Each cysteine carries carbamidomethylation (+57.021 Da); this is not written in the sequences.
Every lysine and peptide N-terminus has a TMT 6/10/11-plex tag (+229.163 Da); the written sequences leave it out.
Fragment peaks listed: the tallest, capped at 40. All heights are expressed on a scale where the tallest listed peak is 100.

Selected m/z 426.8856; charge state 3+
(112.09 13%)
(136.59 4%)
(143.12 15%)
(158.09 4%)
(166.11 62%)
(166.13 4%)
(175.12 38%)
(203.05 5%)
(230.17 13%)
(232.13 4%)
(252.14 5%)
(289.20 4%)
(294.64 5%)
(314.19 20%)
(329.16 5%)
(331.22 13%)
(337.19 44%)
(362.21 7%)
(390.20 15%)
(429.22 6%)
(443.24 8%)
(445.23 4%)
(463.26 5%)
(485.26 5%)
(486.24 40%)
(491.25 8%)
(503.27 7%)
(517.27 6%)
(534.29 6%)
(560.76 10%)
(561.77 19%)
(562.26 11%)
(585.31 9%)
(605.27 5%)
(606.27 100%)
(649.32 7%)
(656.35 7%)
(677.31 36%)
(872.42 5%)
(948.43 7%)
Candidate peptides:
* CTDAVGDRR	confident
Modified residues: only the fixed ones
Calculated monoisotopic mass: 1277.6349 Da
Error: +0.0 ppm
Protein: Complement component C9 (C9, P02748)
Order not fixed by the main ion series: G6-D7
What each peak is: 112.09 is imm R-NH3; 158.09 is y1-NH3+; 166.11 is y2++; 175.12 is y1+; 230.17 is intact tag; 252.14 is y4++; 314.19 is y2-NH3+; 331.22 is y2+; 337.19 is y6++; 362.21 is a1+; 390.20 is b1+; 429.22 is y3-NH3+; 445.23 is y8++; 463.26 is a2+; 485.26 is y4-H2O+; 486.24 is y4-NH3+; 491.25 is b2+; 503.27 is y4+; 585.31 is y5-NH3+; 606.27 is b3+; 649.32 is a4+; 656.35 is y6-NH3+; 677.31 is b4+; 872.42 is y8-NH3+; 948.43 is b7+

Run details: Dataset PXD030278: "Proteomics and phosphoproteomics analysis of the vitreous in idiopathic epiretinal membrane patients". Sampled organism(s): Homo sapiens. Sample details: material: vitreous humor. The digesting enzyme was trypsin. Fragment spectra were generated by HCD and measured on Orbitrap Exploris 480.